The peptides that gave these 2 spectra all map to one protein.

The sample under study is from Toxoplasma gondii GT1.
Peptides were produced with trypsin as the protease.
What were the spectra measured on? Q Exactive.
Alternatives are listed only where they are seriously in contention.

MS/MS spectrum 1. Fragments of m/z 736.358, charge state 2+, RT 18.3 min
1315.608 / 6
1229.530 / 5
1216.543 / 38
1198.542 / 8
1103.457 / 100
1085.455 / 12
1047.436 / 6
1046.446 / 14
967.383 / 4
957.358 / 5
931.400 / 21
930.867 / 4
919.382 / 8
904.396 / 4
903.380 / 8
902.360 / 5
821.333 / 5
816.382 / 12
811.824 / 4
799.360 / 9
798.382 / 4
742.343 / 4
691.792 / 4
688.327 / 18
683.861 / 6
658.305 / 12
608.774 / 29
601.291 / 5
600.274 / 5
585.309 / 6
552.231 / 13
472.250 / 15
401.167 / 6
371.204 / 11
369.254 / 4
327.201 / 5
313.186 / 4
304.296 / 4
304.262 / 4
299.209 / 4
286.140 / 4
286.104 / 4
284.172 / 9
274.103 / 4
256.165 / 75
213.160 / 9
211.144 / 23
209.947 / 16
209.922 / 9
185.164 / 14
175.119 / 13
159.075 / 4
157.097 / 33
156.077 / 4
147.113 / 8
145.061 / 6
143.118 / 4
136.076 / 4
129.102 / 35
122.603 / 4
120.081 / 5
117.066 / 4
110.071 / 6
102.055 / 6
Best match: GVVLGDDQSETSHK
Match probability: 0.99
Lower-ranked matches: n/a
Annotation: 102.055 -> E immonium, 110.071 -> H immonium, 129.102 -> a2, 147.113 -> y1, 157.097 -> b2, 185.164 -> internal-VL-CO, 213.160 -> internal-VL, 256.165 -> b3, 284.172 -> y2, 286.140 -> internal-LGD, 369.254 -> b4, 371.204 -> y3, 401.167 -> internal-LGDD, 472.250 -> y4, 552.231 -> y10 2+, 601.291 -> y5, 608.774 -> y11 2+, 658.305 -> y12 2+, 688.327 -> y6, 798.382 -> y7-H2O, 799.360 -> y7-NH3, 816.382 -> y7, 931.400 -> y8, 1046.446 -> y9, 1085.455 -> y10-H2O, 1103.457 -> y10, 1198.542 -> y11-H2O, 1216.543 -> y11, 1315.608 -> y12

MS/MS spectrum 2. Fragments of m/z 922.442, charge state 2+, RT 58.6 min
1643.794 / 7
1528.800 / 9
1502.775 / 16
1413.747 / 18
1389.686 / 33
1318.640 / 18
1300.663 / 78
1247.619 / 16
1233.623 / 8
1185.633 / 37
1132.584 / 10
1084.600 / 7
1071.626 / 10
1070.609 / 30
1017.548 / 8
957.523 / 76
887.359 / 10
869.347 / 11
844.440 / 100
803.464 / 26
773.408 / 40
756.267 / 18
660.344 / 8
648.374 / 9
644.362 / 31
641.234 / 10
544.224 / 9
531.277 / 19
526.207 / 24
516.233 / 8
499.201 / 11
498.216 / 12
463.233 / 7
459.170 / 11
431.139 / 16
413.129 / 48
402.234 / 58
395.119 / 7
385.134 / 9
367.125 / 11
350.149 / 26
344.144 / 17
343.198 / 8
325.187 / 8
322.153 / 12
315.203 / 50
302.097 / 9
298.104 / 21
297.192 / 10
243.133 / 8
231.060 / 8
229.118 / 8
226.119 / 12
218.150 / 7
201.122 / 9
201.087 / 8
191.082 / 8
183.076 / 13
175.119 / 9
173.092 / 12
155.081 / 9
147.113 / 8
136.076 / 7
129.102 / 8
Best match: EADDLDDLLAELESPAK
Match probability: 0.99
Lower-ranked matches: n/a
Annotation: 129.102 -> y1-H2O, 147.113 -> y1, 173.092 -> a2, 183.076 -> b2-H2O, 201.087 -> b2, 201.122 -> y2-NH3, 218.150 -> y2, 229.118 -> internal-DL, 231.060 -> internal-DD, 243.133 -> internal-EL, 297.192 -> y3-H2O, 298.104 -> b3-H2O, 302.097 -> internal-ADD, 315.203 -> y3, 344.144 -> internal-DDL, 402.234 -> y4, 413.129 -> b4-H2O, 431.139 -> b4, 459.170 -> internal-DDLD, 516.233 -> a5, 531.277 -> y5, 544.224 -> b5, 644.362 -> y6, 756.267 -> b7-H2O, 773.408 -> y7, 844.440 -> y8, 869.347 -> b8-H2O, 887.359 -> b8, 957.523 -> y9, 1070.609 -> y10, 1185.633 -> y11, 1300.663 -> y12, 1413.747 -> y13, 1643.794 -> y15

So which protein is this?
Eukaryotic translation initiation factor 5B (TGGT1_214270, S7UR99).

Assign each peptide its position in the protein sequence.
EADDLDDLLAELESPAK (225-241), GVVLGDDQSETSHK (410-423).

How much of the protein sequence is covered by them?
They cover 31 of 1146 residues (3%).